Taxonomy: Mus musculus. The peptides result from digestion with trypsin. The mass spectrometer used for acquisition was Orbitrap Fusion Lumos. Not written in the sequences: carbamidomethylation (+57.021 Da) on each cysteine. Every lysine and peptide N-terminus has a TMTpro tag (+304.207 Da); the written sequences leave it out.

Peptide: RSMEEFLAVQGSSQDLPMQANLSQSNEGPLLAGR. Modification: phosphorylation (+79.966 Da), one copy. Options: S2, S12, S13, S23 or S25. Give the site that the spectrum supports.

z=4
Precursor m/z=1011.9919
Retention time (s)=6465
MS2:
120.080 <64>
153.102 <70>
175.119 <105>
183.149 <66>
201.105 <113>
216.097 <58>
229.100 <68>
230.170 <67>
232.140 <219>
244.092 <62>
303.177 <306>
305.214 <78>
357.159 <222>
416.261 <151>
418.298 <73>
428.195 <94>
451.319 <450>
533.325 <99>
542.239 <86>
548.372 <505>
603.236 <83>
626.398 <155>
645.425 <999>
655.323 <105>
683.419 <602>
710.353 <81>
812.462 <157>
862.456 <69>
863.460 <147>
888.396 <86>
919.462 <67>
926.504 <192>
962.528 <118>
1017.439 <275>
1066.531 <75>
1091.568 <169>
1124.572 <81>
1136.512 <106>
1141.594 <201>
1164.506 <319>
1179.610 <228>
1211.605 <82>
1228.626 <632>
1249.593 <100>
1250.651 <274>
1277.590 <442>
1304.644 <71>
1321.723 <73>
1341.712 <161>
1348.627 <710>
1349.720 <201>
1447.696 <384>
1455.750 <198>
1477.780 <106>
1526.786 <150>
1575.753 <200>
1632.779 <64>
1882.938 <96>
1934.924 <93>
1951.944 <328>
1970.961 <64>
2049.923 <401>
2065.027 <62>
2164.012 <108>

The modified residue is S2: RS(ph)MEEFLAVQGSSQDLPMQANLSQSNEGPLLAGR. There is a fit between b_7+ at 1277.590, b_8+ at 1348.627 and b_9+ at 1447.696 and S2, and none between b_7+ at 1277.590, b_8+ at 1348.627 and b_9+ at 1447.696 and S12. The assignment to S2 agrees with b_7+ at 1277.590, b_8+ at 1348.627 and b_9+ at 1447.696, while the assignment to S13 does not. Localization to S2 is in line with y_12+ at 1228.626, b_7+ at 1277.590 and b_8+ at 1348.627; localization to S23 is not.

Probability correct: 0.99
Identified fragments: 120.080: imm F; 175.119: y_1+; 201.105: int. PM-CO; 216.097: int. SQ; 229.100: int. PM; 232.140: y_2+; 244.092: int. QD; 303.177: y_3+; 305.214: cleaved tag; 357.159: int. PMQ; 416.261: y_4+; 428.195: int. PMQA; 542.239: int. PMQAN; 626.398: y_6+; 655.323: int. PMQANL; 683.419: y_7+; 812.462: y_8+; 888.396: b_4+; 919.462: b_5-H3PO4+; 926.504: y_9+; 1017.439: b_5+; 1066.531: b_6-H3PO4+; 1124.572: y_11-NH3+; 1136.512: a_6+; 1141.594: y_11+; 1164.506: b_6+; 1179.610: b_7-H3PO4+; 1211.605: y_12-NH3+; 1228.626: y_12+; 1249.593: a_7+; 1250.651: b_8-H3PO4+; 1277.590: b_7+; 1341.712: y_13+; 1348.627: b_8+; 1349.720: b_9-H3PO4+; 1447.696: b_9+; 1455.750: y_14+; 1477.780: b_10-H3PO4+; 1526.786: y_15+; 1575.753: b_10+; 1632.779: b_11+; 1882.938: y_18+; 1951.944: b_15-H3PO4+; 2049.923: b_15+; 2065.027: b_16-H3PO4+